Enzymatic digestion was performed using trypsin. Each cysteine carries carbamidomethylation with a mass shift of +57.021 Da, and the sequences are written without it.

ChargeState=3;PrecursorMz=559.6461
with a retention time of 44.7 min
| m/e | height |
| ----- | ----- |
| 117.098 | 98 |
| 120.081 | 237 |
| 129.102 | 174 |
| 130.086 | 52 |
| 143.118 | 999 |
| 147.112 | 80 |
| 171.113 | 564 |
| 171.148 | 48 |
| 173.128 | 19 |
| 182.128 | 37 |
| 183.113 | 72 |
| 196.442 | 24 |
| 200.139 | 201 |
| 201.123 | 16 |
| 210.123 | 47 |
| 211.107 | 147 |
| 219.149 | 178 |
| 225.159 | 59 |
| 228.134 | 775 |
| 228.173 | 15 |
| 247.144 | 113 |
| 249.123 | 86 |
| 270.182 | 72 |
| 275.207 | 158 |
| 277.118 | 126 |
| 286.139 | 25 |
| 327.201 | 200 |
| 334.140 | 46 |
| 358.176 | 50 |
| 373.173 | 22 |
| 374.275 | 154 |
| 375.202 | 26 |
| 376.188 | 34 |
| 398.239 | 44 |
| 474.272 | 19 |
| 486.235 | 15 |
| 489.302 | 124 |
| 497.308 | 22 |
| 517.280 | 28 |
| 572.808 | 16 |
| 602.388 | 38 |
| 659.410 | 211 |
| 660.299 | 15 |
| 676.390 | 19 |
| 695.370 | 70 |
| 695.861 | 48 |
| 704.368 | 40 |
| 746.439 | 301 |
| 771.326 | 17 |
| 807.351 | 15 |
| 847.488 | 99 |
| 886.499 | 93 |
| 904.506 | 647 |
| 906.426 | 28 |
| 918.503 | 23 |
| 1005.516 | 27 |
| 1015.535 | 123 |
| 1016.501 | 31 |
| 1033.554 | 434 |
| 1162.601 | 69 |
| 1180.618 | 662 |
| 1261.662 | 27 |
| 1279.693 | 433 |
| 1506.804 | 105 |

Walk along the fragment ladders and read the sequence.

Given a precursor m/z of 559.6461 and a charge of 3+, the neutral mass equals 1675.916 Da.

y series, C-terminal residue first, counted from water plus a proton (19.018):
y1 147.112: +128.094 = K
y2 275.207: +128.095 = K
y3 374.275: +99.068 = V
y4 489.302: +115.027 = D
y5 602.388: +113.086 = L/I
y6 659.410: +57.022 = G
y7 746.439: +87.029 = S
y8 847.488: +101.049 = T
y9 904.506: +57.018 = G
y10 1033.554: +129.048 = E
y11 1180.618: +147.064 = F
y12 1279.693: +99.075 = V
y14 1506.804: +227.111 = a gap that fits L/I + N, or Q + V (order open)
Final y -> MH+: 170.12 = a gap that fits A + V, or G + L/I (order open)

b fragments, read from the N-terminus, starting with one proton (1.007):
b2 171.113: +170.106 = a gap that fits A + V, or G + L/I (order open)
b3 270.182: +99.069 = V
b4 398.239: +128.057 = Q
b5 497.308: +99.069 = V

Partial sequence: [gap 170.106]VQVFEGTSGLDVKK. Any L could be I.

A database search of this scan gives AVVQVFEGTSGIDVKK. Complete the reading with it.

AV weighs 170.106, for the gap of 170.106.
Calculated mass 1675.914 Da; observed 1675.916 Da.

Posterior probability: 99%
Explained peaks: immonium F (120.08), y1-H2O (129.10), y1-NH3 (130.09), a2 (143.12), y1 (147.11), b2 (171.11), VQ-CO internal (200.14), VF-CO internal (219.15), VQ internal (228.13), VF internal (247.14), FE-CO internal (249.12), b3 (270.18), y2 (275.21), FE internal (277.12), GID internal (286.14), VVQ internal (327.20), FEG internal (334.14), VFE-H2O internal (358.18), SGID internal (373.17), y3 (374.28), QVF internal (375.20), VFE internal (376.19), b4 (398.24), VQVF internal (474.27), y4 (489.30), b5 (497.31), y10++ (517.28), y5 (602.39), y6 (659.41), y13-H2O++ (695.37), y13-NH3++ (695.86), y7 (746.44), y8 (847.49), y9-H2O (886.50), y9 (904.51), y10-H2O (1015.54), y10 (1033.55), y11-H2O (1162.60), y11 (1180.62), y12 (1279.69), y14 (1506.80)